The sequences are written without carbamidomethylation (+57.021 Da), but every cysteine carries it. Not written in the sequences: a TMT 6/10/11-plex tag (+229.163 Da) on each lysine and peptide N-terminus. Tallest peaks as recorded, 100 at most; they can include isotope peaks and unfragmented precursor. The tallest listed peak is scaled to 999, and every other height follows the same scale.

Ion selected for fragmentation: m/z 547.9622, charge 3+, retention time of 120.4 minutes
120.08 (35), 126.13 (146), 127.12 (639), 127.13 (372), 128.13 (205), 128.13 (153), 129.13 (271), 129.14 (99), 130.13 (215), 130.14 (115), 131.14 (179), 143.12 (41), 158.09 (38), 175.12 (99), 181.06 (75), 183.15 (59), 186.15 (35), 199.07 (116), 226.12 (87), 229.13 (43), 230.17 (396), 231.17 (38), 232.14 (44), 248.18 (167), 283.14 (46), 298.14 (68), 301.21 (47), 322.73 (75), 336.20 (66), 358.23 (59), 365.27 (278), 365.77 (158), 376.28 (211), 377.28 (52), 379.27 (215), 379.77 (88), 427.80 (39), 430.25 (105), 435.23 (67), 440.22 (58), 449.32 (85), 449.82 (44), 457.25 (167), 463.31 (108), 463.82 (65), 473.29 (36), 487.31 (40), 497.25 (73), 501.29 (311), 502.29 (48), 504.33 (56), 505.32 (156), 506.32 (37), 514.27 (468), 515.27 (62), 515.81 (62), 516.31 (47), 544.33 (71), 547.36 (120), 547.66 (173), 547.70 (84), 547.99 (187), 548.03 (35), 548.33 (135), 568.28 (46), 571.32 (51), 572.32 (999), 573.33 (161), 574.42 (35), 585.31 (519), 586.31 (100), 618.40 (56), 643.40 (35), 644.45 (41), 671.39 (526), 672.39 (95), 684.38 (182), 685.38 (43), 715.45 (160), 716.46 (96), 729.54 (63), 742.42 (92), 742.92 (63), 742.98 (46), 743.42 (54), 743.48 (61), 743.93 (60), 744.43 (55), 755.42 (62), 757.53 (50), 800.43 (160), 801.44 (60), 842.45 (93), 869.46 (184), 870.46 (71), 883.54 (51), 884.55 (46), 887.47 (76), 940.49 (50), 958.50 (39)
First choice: AEAAVESAVAGPQGR, 99%
Formula: C66[13C]4H117N20[15N]O24 | Calculated mass: 1640.8685 Da | Mass error: -2.3 ppm | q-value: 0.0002 | Protein match: Sedoheptulokinase (SHPK, Q9UHJ6) | Residues: 44-58 | Taxon: Homo sapiens
Peak labels: {"572.32": "b4", "127.12": "reporter ion", "671.39": "b5", "585.31": "y6", "514.27": "y5", "230.17": "whole tag", "127.13": "reporter ion", "501.29": "b3", "129.13": "reporter ion", "130.13": "reporter ion", "128.13": "reporter ion", "869.46": "b7-H2O", "684.38": "y7", "131.14": "reporter ion", "457.25": "y4", "573.33": "b4 isotope", "800.43": "b6", "128.13": "reporter ion", "126.13": "reporter ion", "130.14": "reporter ion", "430.25": "b2", "586.31": "y6 isotope", "129.14": "reporter ion", "175.12": "y1", "672.39": "b5 isotope", "842.45": "y9", "226.12": "internal-PQ", "887.47": "b7", "497.25": "y5-NH3", "870.46": "b7-H2O isotope", "544.33": "a4", "515.27": "y5 isotope", "755.42": "y8", "801.44": "b6 isotope", "440.22": "y4-NH3", "940.49": "b8-H2O", "502.29": "b3 isotope", "301.21": "b1", "283.14": "internal-GPQ", "568.28": "y6-NH3", "232.14": "y2", "685.38": "y7 isotope", "229.13": "y4 2+", "958.50": "b8", "158.09": "y1-NH3", "231.17": "whole tag isotope", "473.29": "a3", "643.40": "a5"}

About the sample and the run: The sample was prepared from Homo sapiens. Sample details: material: lung tissue; clinical group: never-smoker lung adenocarcinoma without EGFR or ALK alteration; extract: tryptic peptides, high-pH reversed-phase fraction, global proteome; fraction: 21. The sample was digested using trypsin. Instrument: Q Exactive (fragmentation by HCD).